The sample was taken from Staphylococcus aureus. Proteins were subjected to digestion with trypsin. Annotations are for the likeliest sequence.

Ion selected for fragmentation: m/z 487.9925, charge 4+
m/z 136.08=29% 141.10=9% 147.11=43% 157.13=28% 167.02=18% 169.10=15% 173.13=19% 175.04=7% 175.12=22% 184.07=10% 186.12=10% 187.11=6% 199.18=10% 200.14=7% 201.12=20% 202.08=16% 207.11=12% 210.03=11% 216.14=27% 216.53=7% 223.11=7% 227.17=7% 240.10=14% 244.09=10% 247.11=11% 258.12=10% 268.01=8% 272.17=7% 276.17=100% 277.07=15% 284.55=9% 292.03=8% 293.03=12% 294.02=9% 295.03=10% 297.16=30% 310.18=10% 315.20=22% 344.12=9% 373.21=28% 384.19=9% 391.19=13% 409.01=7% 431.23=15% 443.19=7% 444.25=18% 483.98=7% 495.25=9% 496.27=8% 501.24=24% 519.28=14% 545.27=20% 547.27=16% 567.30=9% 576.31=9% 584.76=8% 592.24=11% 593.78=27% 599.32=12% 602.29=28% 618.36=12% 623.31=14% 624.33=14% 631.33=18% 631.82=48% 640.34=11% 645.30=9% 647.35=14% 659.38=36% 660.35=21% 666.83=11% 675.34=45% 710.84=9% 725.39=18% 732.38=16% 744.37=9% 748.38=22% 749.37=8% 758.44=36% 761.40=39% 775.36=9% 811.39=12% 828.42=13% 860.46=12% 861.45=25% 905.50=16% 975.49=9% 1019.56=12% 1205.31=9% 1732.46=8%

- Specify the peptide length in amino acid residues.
  Number of residues: 17.

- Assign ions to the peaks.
  - y1, 175.12
- b2, 216.14
- y2, 276.17
- internal PAQ, 297.16
- internal NND, 344.12
- internal PAQS, 384.19
- y3, 391.19
- internal NNDV, 443.19
- b5-NH3, 495.25
- y4, 519.28
- y9 2+, 545.27
- y10-NH3 2+, 593.78
- b6, 599.32
- y10 2+, 602.29
- internal PAQSFN, 645.30
- y5, 647.35
- y11-H2O 2+, 666.83
- y12-NH3 2+, 710.84
- y6-NH3, 744.37
- y6, 761.40
- y7, 860.46
- y8, 975.49

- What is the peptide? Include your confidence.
  SKPAQSFNNDVNQKDTR (0.99)

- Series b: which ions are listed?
  b2 and b6.